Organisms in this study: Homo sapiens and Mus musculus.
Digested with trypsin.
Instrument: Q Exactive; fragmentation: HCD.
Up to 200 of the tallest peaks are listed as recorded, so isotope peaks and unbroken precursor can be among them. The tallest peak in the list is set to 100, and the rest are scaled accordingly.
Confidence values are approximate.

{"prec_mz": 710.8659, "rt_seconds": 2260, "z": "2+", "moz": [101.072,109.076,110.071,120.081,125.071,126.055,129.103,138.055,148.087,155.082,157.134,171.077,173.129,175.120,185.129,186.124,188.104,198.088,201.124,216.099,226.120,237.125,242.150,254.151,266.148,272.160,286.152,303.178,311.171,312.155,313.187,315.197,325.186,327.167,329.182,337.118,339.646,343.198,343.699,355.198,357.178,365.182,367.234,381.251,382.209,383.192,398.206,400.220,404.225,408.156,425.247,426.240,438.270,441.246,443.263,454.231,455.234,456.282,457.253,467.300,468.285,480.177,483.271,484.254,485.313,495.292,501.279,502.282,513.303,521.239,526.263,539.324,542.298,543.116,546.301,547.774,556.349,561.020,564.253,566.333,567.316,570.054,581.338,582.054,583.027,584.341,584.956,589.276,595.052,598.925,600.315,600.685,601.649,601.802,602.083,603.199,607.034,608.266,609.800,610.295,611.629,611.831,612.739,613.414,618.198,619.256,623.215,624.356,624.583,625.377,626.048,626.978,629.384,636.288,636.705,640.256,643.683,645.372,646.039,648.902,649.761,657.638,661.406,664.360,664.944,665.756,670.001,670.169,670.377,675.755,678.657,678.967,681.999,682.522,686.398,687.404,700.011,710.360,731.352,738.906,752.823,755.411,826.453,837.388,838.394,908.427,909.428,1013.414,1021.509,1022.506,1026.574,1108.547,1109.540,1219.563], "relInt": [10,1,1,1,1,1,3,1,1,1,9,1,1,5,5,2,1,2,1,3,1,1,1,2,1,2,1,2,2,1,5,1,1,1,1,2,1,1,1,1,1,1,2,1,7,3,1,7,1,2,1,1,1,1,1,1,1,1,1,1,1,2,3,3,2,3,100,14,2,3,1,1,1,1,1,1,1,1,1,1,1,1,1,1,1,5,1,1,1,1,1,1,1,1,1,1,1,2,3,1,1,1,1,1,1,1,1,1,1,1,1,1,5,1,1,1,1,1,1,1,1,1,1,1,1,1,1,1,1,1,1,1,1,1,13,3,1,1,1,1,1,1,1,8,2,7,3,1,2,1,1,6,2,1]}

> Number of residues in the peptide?
13 residues in total.

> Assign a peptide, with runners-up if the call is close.
ALQSLAC[Trioxidation]GKPTQR (confidence 90%)

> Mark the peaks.
175.120  y1 +R
303.178  y2 +Q
404.225  y3 +T
501.279  y4 +P
686.398  y6 +GK
343.699  y6²⁺
837.388  y7 +C[Trioxidation]
908.427  y8 +A
1021.509  y9 +L
1108.547  y10 +S
185.129  b2 +AL
313.187  b3 +Q
400.220  b4 +S
513.303  b5 +L
584.341  b6 +A
286.152  y2-NH3
483.271  y4-H2O
484.254  y4-NH3
609.800  y11-H2O²⁺
610.295  y11-NH3²⁺
382.209  b4-H2O
383.192  b4-NH3
495.292  b5-H2O
566.333  b6-H2O
567.316  b6-NH3
157.134  a2
485.313  a5
556.349  a6
173.129  internal-SL-CO
186.124  internal-GK
188.104  internal-QS-CO
198.088  internal-QS-H2O
201.124  internal-SL
216.099  internal-QS
242.150  internal-LQ
254.151  internal-SLA-H2O
272.160  internal-SLA
311.171  internal-LQS-H2O
327.167  internal-PTQ
329.182  internal-LQS
337.118  internal-C[Trioxidation]GK
408.156  internal-AC[Trioxidation]GK
101.072  Imm-Q
502.282  y4+i
687.404  y6+i
838.394  y7+i
909.428  y8+i
1022.506  y9+i
1109.540  y10+i

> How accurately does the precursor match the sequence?
The deviation from the calculated m/z of 710.8643 is +2.3 ppm.

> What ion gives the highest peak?
That's y4 at m/z 501.279, in other words the last 4 residues (PTQR), charge 1+.